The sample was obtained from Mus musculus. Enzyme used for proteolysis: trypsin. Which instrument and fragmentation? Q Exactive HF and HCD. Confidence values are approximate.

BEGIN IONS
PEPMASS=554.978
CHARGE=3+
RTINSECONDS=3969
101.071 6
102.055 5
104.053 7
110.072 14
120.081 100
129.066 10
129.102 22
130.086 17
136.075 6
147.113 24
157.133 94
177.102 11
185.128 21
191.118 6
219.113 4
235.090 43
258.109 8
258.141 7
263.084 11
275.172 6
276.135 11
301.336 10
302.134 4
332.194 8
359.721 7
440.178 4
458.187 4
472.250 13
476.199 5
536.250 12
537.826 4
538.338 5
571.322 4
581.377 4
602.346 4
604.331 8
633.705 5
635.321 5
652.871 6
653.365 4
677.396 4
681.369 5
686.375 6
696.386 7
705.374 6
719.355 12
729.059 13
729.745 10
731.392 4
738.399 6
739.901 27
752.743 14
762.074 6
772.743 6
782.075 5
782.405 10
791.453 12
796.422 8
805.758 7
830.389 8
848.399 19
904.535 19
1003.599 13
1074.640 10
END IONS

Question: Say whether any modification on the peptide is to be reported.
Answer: None to report.

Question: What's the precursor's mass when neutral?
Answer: 1661.912 Da. Working: subtract the proton mass 1.00728 from the m/z, then multiply by 3.

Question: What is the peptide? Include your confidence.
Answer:
1. AISSTEAVLNNRFIK, 99%

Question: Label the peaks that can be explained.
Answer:
y1	147.113
y6	791.453
y7	904.535
y8	1003.599
y9	1074.640
y9^2+	537.826
y10^2+	602.346
y11^2+	652.871
y12^2+	696.386
y13^2+	739.901
b2	185.128
y1-H2O	129.102
y1-NH3	130.086
y13-NH3^2+	731.392
a2	157.133
int(TEA)	302.134
immonium E	102.055
immonium F	120.081